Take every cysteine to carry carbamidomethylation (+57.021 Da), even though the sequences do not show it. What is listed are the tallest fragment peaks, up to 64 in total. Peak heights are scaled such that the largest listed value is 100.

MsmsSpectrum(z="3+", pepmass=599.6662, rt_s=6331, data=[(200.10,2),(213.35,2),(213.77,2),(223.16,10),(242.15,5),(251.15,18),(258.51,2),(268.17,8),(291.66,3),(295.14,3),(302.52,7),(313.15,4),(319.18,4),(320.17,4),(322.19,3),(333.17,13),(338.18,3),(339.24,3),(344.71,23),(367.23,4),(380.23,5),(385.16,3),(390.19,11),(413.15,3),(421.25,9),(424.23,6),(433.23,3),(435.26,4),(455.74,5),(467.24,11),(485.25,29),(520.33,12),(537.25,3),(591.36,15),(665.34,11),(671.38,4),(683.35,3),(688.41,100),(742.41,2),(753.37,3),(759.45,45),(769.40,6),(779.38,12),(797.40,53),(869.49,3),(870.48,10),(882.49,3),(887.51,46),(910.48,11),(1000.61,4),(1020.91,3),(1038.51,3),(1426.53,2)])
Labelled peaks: {"y6": 688.41, "b7": 797.40, "y8": 887.51, "y7": 759.45, "b4": 485.25, "y6(2+)": 344.71, "b2": 251.15, "y5": 591.36, "b6-18(2+)": 333.17, "b7-18": 779.38, "y4": 520.33, "b4-18": 467.24, "b7-18(2+)": 390.19, "b6-18": 665.34, "b8": 910.48, "a2": 223.16, "y8-17": 870.48, "y3": 421.25, "internal PAV": 268.17, "a7": 769.40, "internal IQ": 242.15, "b8(2+)": 455.74, "y7(2+)": 380.23, "internal PAVV": 367.23, "y9": 1000.61, "internal PTN": 313.15, "b3-18": 320.17, "y6-17": 671.38, "internal PTN-18": 295.14, "y2": 322.19, "b6": 683.35, "b5(2+)": 291.66, "b3": 338.18, "y7-17": 742.41, "internal QA": 200.10}
Candidate: HLSFPTNIQAPAVVFR
Conf.: 99%
Mods: none
Theoretical neutral mass: 1795.9733 Da
Precursor error: +1.9 ppm
Bonds covered: 13 of 15
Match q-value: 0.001
Protein: Isoform C of Fibulin-1 (FBLN1, P23142-4)
Taxon: Homo sapiens
Cleavage: one end was not made by the enzyme

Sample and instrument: The sample material stems from Homo sapiens. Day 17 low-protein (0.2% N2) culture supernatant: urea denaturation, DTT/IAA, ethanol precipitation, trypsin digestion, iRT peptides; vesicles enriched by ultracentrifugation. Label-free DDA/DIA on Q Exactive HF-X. Experimental condition: method: label-free LC-MS/MS, Q Exactive HF-X. Digested with trypsin. Fragmented using HCD.